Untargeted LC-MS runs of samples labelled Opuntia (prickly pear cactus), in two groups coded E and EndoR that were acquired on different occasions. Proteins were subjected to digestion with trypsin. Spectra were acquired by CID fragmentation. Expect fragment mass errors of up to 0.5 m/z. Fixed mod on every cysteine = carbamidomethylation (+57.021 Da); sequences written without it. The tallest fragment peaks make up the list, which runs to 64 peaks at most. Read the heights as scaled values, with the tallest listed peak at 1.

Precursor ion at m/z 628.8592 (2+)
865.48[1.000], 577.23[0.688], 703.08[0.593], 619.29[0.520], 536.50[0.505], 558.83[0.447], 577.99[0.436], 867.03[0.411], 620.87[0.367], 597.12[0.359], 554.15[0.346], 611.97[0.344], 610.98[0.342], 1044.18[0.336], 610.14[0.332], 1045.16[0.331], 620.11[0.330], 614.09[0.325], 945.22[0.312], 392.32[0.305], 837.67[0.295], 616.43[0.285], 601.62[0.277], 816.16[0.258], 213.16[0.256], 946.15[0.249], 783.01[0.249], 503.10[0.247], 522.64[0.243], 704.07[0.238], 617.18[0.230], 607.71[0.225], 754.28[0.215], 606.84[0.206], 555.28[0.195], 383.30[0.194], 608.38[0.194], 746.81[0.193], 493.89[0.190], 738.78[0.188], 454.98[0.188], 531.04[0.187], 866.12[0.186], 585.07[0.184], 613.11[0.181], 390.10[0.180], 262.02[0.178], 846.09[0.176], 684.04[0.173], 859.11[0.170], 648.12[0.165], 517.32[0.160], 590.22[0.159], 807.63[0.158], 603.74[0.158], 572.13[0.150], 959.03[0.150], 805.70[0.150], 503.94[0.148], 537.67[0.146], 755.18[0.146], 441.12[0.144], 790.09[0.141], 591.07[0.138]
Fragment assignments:
m/z 262.02: y2 +DK
m/z 390.10: y3 +Q
m/z 503.10: y4 +L
m/z 703.08: y6 +AE
m/z 816.16: y7 +L
m/z 945.22: y8 +E
m/z 1044.18: y9 +V
m/z 522.64: y9 2+
m/z 441.12: b4
m/z 554.15: b5 +L
m/z 754.28: b7 +AE
m/z 704.07: y6 iso1
Putative peptide: VLVELAELQDK
Probability correct: 0.99
PTMs: none
Elemental formula: C56H97N13O19
Error: +1.2 ppm
Cleavages seen: 7 of 10
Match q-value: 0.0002